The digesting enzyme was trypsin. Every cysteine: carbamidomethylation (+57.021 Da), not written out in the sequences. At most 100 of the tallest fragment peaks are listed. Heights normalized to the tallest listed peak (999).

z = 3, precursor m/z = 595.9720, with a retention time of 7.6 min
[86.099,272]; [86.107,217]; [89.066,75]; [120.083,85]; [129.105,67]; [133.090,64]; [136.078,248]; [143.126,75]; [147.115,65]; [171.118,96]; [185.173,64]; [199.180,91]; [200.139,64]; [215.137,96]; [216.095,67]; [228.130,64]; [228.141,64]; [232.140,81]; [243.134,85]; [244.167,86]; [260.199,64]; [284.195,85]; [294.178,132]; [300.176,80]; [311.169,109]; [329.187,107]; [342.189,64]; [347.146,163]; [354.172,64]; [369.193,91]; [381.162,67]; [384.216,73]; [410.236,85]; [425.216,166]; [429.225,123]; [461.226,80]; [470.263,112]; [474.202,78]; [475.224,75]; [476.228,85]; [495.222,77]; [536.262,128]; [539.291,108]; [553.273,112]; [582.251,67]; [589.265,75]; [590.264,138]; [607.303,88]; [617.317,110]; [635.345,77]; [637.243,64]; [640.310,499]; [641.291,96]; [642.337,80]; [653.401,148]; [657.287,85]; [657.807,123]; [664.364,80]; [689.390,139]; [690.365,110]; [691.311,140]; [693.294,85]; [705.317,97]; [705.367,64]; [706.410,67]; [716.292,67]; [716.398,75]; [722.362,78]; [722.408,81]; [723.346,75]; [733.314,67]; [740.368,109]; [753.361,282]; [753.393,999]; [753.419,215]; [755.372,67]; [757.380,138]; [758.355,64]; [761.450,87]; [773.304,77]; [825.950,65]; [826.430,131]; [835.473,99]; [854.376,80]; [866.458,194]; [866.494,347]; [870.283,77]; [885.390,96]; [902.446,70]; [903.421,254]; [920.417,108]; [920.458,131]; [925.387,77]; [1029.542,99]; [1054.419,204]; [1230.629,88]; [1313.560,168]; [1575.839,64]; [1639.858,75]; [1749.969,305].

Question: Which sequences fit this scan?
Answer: GILNGTSNYILSQMFK - 0.99

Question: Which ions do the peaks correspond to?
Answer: 147.12 is y1; 294.18 is y2; 425.22 is y3; 553.27 is y4; 640.31 is y5; 753.39 is y6; 866.49 is y7; 1029.54 is y8; 1230.63 is y10; 284.20 is b3; 757.38 is b8; 920.46 is b9; 536.26 is y4-NH3; 607.30 is y10-NH3^2+; 539.29 is b6-NH3; 740.37 is b8-NH3; 902.45 is b9-H2O; 903.42 is b9-NH3; 86.10 is immonium L/I; 120.08 is immonium F; 136.08 is immonium Y